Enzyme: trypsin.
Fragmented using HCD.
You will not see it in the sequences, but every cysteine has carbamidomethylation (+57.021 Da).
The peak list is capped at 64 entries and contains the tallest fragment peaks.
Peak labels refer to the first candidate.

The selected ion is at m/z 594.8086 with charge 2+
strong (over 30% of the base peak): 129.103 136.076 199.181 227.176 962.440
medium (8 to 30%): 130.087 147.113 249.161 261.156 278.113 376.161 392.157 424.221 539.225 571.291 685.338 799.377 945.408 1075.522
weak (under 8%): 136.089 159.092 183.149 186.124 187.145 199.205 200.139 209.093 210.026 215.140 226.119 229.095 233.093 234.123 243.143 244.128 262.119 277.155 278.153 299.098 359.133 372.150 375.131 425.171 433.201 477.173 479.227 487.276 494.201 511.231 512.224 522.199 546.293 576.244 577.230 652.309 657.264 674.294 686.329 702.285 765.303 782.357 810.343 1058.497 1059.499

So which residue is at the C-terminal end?
K, lysine.

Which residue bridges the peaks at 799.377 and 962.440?
For a gap of 163.063, the match is tyrosine (Y), with residue mass 163.063.

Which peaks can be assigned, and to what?
147.113 y1 +K; 261.156 y2 +N; 424.221 y3 +Y; 571.291 y4 +F; 685.338 y5 +N; 799.377 y6 +N; 962.440 y7 +Y; 1075.522 y8 +L; 227.176 b2 +IL; 129.103 y1-H2O; 130.087 y1-NH3; 244.128 y2-NH3; 782.357 y6-NH3; 945.408 y7-NH3; 1058.497 y8-NH3; 199.181 a2; 229.095 internal-NN; 234.123 internal-NF-CO; 249.161 internal-LY-CO; 262.119 internal-NF; 277.155 internal-LY; 278.113 internal-YN; 376.161 internal-NNF; 392.157 internal-YNN; 539.225 internal-YNNF; 136.076 immonium Y; 1059.499 y8-NH3+i

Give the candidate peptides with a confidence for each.
ILYNNFYNK, 99%

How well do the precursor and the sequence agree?
A theoretical m/z of 594.8060 puts the error at +4.3 ppm.

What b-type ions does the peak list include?
b2.

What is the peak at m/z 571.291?
The signal at m/z 571.291 is annotated y4: the last 4 residues (FYNK), charge 1+.

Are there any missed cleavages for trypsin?
Missed sites: 0.